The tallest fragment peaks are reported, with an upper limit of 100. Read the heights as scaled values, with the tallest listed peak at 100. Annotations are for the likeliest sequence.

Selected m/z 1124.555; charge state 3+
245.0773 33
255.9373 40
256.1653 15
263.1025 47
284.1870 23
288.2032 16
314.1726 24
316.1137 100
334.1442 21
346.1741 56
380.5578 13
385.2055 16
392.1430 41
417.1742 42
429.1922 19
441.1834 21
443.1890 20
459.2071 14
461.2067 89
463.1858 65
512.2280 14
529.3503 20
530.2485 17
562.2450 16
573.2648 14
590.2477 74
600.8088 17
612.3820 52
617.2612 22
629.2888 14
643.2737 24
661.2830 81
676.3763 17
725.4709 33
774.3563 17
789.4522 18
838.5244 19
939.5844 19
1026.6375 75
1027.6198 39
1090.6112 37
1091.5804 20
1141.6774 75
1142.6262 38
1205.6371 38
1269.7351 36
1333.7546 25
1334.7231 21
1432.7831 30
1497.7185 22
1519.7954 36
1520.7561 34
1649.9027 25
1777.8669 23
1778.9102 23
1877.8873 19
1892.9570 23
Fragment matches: y2+ +LR = 288.2032; y4+ +QL = 529.3503; y5+ +M[Oxidation] = 676.3763; y6+ +I = 789.4522; y9+ +STL = 1090.6112; y10+ +D = 1205.6371; y11+ +K = 1333.7546; b3+ +[Delta:H(2)C(2)]-TAF = 346.1741; b4+ +D = 461.2067; b5+ +E = 590.2477; b6+ +A = 661.2830; b7+ +I = 774.3563; y5-CH4SO+ = 612.3820; b4-H2O+ = 443.1890; b6-H2O+ = 643.2737; a5+ = 562.2450; internal AIA = 256.1653; internal EAI = 314.1726; internal DEA = 316.1137; internal EAIA = 385.2055; internal FDE = 392.1430; internal ELDT = 459.2071
Peptide call: [Delta:H(2)C(2)]-TAFDEAIAELDTLNEESYKDSTLIM[Oxidation]QLLR
P(correct): 40%
Not ruled out: none
Neutral mass: 3370.643 Da

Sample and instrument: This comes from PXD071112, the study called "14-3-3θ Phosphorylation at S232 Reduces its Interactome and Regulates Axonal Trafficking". Organism(s): Mus musculus. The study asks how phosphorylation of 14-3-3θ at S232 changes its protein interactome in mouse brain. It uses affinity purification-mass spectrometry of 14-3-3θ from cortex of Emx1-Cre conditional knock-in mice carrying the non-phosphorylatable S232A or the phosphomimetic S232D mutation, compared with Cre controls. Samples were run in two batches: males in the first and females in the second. Proteins were subjected to digestion with trypsin. MS2 spectra: HCD, acquired on LTQ Orbitrap Velos.